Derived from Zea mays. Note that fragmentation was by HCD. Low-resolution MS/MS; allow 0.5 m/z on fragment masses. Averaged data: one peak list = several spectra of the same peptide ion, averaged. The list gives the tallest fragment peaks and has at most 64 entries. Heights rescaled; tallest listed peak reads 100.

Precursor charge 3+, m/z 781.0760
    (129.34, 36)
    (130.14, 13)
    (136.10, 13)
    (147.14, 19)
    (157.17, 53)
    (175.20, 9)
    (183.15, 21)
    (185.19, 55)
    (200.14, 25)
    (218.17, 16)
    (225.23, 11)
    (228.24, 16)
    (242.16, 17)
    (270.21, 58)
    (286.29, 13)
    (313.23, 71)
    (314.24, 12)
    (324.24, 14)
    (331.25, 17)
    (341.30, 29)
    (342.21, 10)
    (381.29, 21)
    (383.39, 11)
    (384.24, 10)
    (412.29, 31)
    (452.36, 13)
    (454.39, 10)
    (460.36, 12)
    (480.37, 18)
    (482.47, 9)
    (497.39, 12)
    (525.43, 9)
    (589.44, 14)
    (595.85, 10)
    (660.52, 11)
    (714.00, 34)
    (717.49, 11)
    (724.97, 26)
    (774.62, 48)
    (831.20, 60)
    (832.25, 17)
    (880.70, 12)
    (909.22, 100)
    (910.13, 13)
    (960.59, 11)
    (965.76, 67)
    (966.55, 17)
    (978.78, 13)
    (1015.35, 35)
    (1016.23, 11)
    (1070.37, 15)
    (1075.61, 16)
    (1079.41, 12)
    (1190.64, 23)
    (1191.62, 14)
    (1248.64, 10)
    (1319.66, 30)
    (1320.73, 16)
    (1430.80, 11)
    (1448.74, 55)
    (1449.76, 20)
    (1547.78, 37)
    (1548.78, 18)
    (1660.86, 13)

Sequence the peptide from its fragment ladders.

The neutral mass of the precursor (m/z 781.0760, 3+) is 2340.206 Da.

Starting from water plus a proton (19.018), the y series reads from the C-terminus:
y1 147.14: +128.12 = K/Q
y2 218.17: +71.03 = A
y3 331.25: +113.08 = L/I
y4 460.36: +129.11 = E
y5 589.44: +129.08 = E
y6 717.49: +128.05 = K/Q
y8 960.59: +243.10 = possibly D + K/Q, or E + N, or G + W, or R + S (order not shown)
y9 1075.61: +115.02 = D
y10 1190.64: +115.03 = D
y11 1319.66: +129.02 = E
y12 1448.74: +129.08 = E
y13 1547.78: +99.04 = V
y14 1660.86: +113.08 = L/I
Spacing between the final y ion and MH+: 680.35 = an unassigned stretch

Take a proton (1.007) as the start and read the b series from the N-terminus:
b2 185.19: +184.18 = possibly A + L/I, or P + S (order not shown)
b3 313.23: +128.04 = K/Q
b4 412.29: +99.06 = V
b5 525.43: +113.14 = L/I

The complement of y 1660.86 lies 155.93 from b 525.43: possibly R, or G + V (order not shown)

Partial sequence: (184.18 Da)(K/Q)VL(155.93 Da)LVEEDD(243.10 Da)(K/Q)EELA(K/Q). Any L could be I.

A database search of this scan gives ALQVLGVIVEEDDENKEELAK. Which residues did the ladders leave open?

AL accounts for the 184.18 gap (calc. 184.121).
GV accounts for the 155.93 gap (calc. 156.090).
EN accounts for the 243.10 gap (calc. 243.086).
The peptide's calculated mass is 2340.206 Da.

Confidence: 99%
Assignments: {"147.14": "y1+", "218.17": "y2+", "331.25": "y3+", "460.36": "y4+", "589.44": "y5+", "717.49": "y6+", "960.59": "y8+", "1075.61": "y9+", "1190.64": "y10+", "595.85": "y10++", "1319.66": "y11+", "660.52": "y11++", "1448.74": "y12+", "724.97": "y12++", "1547.78": "y13+", "774.62": "y13++", "1660.86": "y14+", "831.20": "y14++", "880.70": "y15++", "909.22": "y16++", "965.76": "y17++", "1015.35": "y18++", "1079.41": "y19++", "185.19": "b2+", "313.23": "b3+", "412.29": "b4+", "525.43": "b5+", "341.30": "b7++", "200.14": "y2-H2O+", "157.17": "a2+", "497.39": "a5+", "1191.62": "y10+ 13C", "1320.73": "y11+ 13C", "1449.76": "y12+ 13C", "1548.78": "y13+ 13C"}